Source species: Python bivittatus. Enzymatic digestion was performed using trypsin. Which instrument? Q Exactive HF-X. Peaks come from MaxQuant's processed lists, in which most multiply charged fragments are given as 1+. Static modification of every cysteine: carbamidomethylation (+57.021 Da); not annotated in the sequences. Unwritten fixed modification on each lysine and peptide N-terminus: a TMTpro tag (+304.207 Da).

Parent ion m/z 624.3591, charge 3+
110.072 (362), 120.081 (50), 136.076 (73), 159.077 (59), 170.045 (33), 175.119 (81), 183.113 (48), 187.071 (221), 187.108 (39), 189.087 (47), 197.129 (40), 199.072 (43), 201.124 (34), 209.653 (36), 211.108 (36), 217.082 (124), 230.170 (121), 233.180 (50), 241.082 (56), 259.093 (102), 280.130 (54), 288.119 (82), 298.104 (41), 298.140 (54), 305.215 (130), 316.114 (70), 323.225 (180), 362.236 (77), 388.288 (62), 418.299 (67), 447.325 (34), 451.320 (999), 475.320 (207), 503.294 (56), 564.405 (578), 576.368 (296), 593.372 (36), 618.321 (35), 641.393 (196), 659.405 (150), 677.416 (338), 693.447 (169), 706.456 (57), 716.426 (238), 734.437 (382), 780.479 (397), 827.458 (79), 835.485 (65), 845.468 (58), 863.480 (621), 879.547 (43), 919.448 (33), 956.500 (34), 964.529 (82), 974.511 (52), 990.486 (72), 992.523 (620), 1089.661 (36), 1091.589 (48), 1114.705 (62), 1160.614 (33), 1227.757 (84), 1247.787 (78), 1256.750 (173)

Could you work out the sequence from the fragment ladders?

The precursor at m/z 624.3591 with charge 3+ has a neutral mass of 1870.055 Da.

y ladder (C-terminus first), start = water + proton (19.018):
y1 451.320: +432.302 = K(+304.21)
y2 564.405: +113.085 = L/I
y3 693.447: +129.042 = E
y4 780.479: +87.032 = S
y5 879.547: +99.068 = V
MH+ exceeds the last y ion by 991.52, corresponding to a gap that this step does not resolve

b ladder, starting at 1.007 for a proton, read from the N-terminus:
b1 362.236: +361.229 = G with the terminal +304.21
b2 475.320: +113.084 = L/I
b3 576.368: +101.048 = T
b4 677.416: +101.048 = T
b5 734.437: +57.021 = G
b6 863.480: +129.043 = E
b7 992.523: +129.043 = E
b8 1091.589: +99.066 = V

So the match is GLTTGEEVSEIK, and its mass works out to 1870.054 Da. The steps do not tell L from I, so the letters chosen there are not shown by the ladders.

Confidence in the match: 99%
Peak labels: [(451.320, "y1"), (863.480, "b6"), (992.523, "b7"), (564.405, "y2"), (780.479, "y4"), (734.437, "b5"), (677.416, "b4"), (576.368, "b3"), (716.426, "b5-H2O"), (187.071, "internal GE"), (475.320, "b2"), (693.447, "y3"), (659.405, "b4-H2O"), (305.215, "whole tag"), (217.082, "internal SE"), (259.093, "internal EE"), (288.119, "internal TGE"), (964.529, "a7"), (362.236, "b1"), (316.114, "internal GEE"), (835.485, "a6"), (159.077, "internal TG"), (845.468, "b6-H2O"), (241.082, "internal EE-H2O"), (974.511, "b7-H2O"), (1091.589, "b8"), (189.087, "internal SE-CO"), (879.547, "y5"), (199.072, "internal SE-H2O"), (298.104, "internal GEE-H2O"), (187.108, "internal VS"), (447.325, "a2"), (1160.614, "b9-H2O")]